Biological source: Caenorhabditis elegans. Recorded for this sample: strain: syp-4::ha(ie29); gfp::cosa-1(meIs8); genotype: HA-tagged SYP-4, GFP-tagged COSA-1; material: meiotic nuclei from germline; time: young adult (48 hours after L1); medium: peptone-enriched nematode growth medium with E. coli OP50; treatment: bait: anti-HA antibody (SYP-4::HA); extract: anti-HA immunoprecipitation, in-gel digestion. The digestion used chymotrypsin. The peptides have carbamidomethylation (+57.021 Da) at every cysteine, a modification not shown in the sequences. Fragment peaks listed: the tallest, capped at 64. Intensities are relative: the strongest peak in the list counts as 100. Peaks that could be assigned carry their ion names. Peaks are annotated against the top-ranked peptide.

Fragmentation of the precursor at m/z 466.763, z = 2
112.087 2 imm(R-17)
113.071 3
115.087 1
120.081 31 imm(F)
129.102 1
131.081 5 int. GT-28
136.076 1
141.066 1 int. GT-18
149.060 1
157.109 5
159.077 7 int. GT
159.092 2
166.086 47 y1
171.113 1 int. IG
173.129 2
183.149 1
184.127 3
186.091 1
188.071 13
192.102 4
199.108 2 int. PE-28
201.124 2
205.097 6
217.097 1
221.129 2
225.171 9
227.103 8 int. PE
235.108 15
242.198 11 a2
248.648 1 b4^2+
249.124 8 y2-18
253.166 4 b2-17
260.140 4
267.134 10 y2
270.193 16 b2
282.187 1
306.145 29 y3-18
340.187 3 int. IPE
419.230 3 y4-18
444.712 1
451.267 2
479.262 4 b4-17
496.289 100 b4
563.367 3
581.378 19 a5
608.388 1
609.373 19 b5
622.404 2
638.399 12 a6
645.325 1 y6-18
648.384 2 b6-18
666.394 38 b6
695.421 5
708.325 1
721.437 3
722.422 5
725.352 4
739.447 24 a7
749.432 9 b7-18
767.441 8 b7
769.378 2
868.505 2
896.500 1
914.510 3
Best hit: RIPEIGTF (prob. 99%)
Modifications: none
Molecular formula: C43H69N11O12
Explained intensity: 79%
Bond coverage: 5 of 7
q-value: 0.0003
Measured neutral mass: 931.511 Da
Order taken from the database: R1-I2, P3-E4